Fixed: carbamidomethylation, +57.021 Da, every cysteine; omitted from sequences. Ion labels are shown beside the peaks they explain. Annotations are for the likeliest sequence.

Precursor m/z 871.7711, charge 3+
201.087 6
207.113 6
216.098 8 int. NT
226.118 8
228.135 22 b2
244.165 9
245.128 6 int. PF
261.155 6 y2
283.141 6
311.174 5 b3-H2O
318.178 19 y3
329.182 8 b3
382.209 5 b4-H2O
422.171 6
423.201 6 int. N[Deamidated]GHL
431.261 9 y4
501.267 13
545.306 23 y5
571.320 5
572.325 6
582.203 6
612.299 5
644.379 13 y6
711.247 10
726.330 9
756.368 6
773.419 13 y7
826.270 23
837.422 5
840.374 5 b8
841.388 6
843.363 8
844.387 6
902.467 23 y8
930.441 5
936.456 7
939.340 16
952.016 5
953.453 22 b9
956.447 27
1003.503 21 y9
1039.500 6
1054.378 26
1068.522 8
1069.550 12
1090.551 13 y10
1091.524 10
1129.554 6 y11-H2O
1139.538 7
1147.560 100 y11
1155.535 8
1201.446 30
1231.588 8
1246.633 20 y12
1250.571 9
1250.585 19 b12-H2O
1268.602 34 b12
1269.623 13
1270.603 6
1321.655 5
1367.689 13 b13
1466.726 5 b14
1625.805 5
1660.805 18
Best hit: INTAMN[Deamidated]GHLPFAVVGSTEEVNIGNK
Confidence: 95%
Modified residues: deamidation on N6; Elemental formula: C113H181N31O38S; Calculated monoisotopic mass: 2612.2905 Da; Error: +0.4 ppm; Share of listed intensity explained: 53%; Bond coverage: 16 of 24; Source protein: Septin (septin10, Q568B3); Location: 225-249; Organism: Danio rerio; Neutral mass: 2612.291 Da; Order not shown by the fragments: I1-N2, A4-H8, P10-A12, N24-K25

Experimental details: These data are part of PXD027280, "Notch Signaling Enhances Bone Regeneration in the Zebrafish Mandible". Taxon: Danio rerio. Conditions of this sample: material: regenerating mandible tissue. Protease: trypsin. The data come from Q Exactive HF. Charge deconvolution was applied to those fragments whose charge was readable.